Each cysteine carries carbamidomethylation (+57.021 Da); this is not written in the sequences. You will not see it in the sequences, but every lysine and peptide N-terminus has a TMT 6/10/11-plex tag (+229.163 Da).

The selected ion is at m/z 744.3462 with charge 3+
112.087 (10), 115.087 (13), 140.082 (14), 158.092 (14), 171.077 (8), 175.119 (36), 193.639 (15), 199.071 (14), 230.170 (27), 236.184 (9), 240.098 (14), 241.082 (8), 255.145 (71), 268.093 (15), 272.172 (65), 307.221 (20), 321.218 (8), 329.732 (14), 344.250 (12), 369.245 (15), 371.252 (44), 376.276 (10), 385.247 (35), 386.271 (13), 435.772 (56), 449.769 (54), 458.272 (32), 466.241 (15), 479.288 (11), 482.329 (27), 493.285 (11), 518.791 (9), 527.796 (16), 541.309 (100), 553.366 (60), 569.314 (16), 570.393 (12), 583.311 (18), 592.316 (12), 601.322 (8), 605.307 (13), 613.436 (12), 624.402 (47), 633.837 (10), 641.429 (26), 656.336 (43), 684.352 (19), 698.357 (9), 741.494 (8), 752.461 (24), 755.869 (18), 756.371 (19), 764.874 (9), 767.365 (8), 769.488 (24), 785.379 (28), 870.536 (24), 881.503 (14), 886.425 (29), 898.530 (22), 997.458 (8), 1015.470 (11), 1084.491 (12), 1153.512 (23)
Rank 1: RLAAQESS[Phospho]ETEDM[Oxidation]SVPR (80%); else RLAAQESSET[Phospho]EDM[Oxidation]SVPR (15%); else RLAAQES[Phospho]SETEDM[Oxidation]SVPR (5%)
The peaks do not settle the modification site.
Species: Homo sapiens | Neutral mass: 2230.017 Da
What each peak is under the best match:
112.087 → R-NH3 immonium
158.092 → y1-NH3
175.119 → y1
193.639 → b1++
230.170 → whole tag
255.145 → y2-NH3
272.172 → y2
321.218 → b4++
385.247 → b5++
386.271 → b1
449.769 → b6++
458.272 → y4
482.329 → b2-NH3
493.285 → b7++
527.796 → b8-H3PO4++
541.309 → y5-CH4SO
553.366 → b3-NH3
570.393 → b3
592.316 → b9-H3PO4++
605.307 → y5
613.436 → a4
624.402 → b4-NH3
641.429 → b4
656.336 → y6-CH4SO
741.494 → a5
752.461 → b5-NH3
764.874 → b12-H3PO4++
769.488 → b5
785.379 → y7-CH4SO
870.536 → a6
881.503 → b6-NH3
886.425 → y8-CH4SO
898.530 → b6
1015.470 → y9-CH4SO

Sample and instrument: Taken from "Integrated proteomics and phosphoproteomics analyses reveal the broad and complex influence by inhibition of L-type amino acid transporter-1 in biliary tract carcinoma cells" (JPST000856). Source species: Homo sapiens. Conditions of this sample: strain: KKU-100; material: biliary tract cancer cells; extract: IMAC phosphopeptide enrichment. Proteolysis was carried out with trypsin. Acquisition instrument: Q Exactive.